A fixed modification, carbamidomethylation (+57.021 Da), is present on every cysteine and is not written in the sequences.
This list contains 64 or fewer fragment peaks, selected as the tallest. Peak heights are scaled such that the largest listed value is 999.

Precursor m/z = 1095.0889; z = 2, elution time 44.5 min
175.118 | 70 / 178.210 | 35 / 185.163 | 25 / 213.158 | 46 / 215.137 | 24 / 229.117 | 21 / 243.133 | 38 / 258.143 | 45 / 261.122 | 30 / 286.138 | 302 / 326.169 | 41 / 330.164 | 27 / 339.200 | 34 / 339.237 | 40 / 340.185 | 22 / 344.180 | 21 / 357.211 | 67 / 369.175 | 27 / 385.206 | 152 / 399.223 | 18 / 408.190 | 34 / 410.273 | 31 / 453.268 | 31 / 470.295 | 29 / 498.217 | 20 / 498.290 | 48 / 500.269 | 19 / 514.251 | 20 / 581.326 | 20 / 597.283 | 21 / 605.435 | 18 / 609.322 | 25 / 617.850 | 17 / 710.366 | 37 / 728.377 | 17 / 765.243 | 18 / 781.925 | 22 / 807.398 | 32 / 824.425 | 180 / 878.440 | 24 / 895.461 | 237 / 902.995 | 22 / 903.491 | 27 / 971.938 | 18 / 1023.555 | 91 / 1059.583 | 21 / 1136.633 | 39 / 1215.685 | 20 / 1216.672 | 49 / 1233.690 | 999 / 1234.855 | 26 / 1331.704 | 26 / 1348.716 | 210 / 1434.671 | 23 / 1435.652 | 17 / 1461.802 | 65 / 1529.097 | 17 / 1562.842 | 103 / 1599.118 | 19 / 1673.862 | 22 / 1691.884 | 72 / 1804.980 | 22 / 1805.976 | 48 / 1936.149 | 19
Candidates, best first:
#1 GDLVLETIDPLKAPYFLER [99%]
Precursor mass error: -6.7 ppm
Matched intensity: 87%
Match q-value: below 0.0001
Precursor neutral mass: 2188.163 Da
Order taken from the database: G1-L3, P14-E18
Fragment ions:
y1 175.118
LV-CO internal 185.163
LV internal 213.158
TI internal 215.137
DL internal 229.117
LE internal 243.133
a3 258.143
PY internal 261.122
b3 286.138
IDP internal 326.169
TID internal 330.164
PLK internal 339.237
LET internal 344.180
a4 357.211
b4 385.206
PYF internal 408.190
PLKA internal 410.273
a5 470.295
b5 498.290
b6-H2O 609.322
b7-H2O 710.366
b7 728.377
y13^2 781.925
y6-NH3 807.398
y6 824.425
y7-NH3 878.440
y7 895.461
y15^2 902.995
y15^2 M+1 903.491
y8 1023.555
y9 1136.633
y10-H2O 1215.685
y10-NH3 1216.672
y10 1233.690
y11 1348.716
y12 1461.802
y13 1562.842
y14 1691.884
y15 1804.980
y15 M+1 1805.976

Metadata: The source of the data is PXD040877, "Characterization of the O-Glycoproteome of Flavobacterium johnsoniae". Sample organism: Flavobacterium johnsoniae UW101. Sample details: strain: UW101; material: soluble fraction; extract: SDS-PAGE gel bands, trypsin digest. Proteins were cut into peptides with trypsin. Measurements were performed with Orbitrap Fusion Lumos as the instrument.